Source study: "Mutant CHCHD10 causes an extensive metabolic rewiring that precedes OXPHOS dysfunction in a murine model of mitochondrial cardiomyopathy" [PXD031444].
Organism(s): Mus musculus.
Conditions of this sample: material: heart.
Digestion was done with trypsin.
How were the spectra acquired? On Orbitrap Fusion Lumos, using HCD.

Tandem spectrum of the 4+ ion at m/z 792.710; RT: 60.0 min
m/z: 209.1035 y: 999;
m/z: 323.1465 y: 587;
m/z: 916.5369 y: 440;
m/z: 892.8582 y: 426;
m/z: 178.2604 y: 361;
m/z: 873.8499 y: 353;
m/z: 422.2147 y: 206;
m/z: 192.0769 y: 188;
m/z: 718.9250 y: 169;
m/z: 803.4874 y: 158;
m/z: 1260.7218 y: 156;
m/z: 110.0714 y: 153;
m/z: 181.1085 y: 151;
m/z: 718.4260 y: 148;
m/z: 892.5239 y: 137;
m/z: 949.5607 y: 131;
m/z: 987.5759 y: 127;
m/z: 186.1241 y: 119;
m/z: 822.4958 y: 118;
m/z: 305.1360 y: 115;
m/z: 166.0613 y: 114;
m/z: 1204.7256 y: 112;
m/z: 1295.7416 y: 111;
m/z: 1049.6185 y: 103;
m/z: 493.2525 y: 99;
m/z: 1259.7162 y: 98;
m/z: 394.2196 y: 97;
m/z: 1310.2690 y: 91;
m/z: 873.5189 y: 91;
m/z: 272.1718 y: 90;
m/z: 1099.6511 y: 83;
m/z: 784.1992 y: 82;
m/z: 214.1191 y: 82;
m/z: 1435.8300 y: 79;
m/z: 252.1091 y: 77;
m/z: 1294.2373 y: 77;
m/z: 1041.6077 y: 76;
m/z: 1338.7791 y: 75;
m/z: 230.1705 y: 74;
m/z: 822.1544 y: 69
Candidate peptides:
1) AHNVAGPGGPIVTK[TMTpro]EPVTVQEILQRPR - 90%
Mods: a TMTpro tag on K14
Molecular formula: C134[13C]7H236N40[15N]2O40
Monoisotopic mass: 3166.7900 Da
Explained intensity: 60%
Source protein: Myosin-binding protein C, cardiac-type (Mybpc3, O70468)
Organism: Mus musculus
Precursor neutral mass: 3166.811 Da
Order not shown by the fragments: A1-H2, P7-G8, G9-V12, T13-E15, V17-R25, P26-R27
Peak identities:
ion	m/z
y2	272.1718
y11	1338.7791
y12	1435.8300
y12^2	718.4260
y15^2	1049.6185
y19^3	822.1544
y21^3	873.5189
y22^3	892.5239
b2	209.1035
b3	323.1465
b4	422.2147
b5	493.2525
b3-18	305.1360
a2	181.1085
a4	394.2196
NV-28 internal	186.1241
NV internal	214.1191
HN internal	252.1091
imm(H)	110.0714
y12^2 iso1	718.9250
y19^3 iso1	822.4958
y22^3 iso1	892.8582